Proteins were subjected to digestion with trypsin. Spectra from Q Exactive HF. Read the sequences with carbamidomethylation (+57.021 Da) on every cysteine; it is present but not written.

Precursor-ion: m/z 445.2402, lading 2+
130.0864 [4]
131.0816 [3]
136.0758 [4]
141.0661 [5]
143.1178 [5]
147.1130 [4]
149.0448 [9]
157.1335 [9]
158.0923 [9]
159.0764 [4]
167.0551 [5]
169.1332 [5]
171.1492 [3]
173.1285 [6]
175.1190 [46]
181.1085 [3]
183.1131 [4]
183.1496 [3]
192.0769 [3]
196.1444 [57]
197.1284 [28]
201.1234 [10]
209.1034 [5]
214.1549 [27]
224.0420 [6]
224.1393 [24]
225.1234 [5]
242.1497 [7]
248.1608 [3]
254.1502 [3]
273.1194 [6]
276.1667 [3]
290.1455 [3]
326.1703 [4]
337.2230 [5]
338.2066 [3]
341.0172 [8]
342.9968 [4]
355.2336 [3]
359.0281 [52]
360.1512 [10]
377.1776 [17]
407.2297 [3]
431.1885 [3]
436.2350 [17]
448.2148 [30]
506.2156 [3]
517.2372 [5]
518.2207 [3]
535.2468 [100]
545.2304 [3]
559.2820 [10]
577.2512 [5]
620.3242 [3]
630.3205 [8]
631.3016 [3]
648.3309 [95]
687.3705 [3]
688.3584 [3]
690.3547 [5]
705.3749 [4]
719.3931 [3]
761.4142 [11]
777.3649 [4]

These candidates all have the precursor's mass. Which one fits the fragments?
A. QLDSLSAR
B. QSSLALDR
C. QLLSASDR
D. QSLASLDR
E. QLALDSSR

Answer: C

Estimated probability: 99%
Fragment annotation: 175.12 y1+, 290.15 y2+, 377.18 y3+, 448.21 y4+, 535.25 y5+, 648.33 y6+, 761.41 y7+, 242.15 b2+, 355.23 b3+, 158.09 y1-NH3+, 273.12 y2-NH3+, 360.15 y3-NH3+, 431.19 y4-NH3+, 517.24 y5-H2O+, 518.22 y5-NH3+, 630.32 y6-H2O+, 631.30 y6-NH3+, 224.14 b2-H2O+, 225.12 b2-NH3+, 337.22 b3-H2O+, 338.21 b3-NH3+, 214.15 a2+, 436.24 p-H2O++, 131.08 internal SA-CO, 141.07 internal SA-H2O, 159.08 internal SA, 173.13 internal LS-CO, 183.11 internal LS-H2O, 201.12 internal LS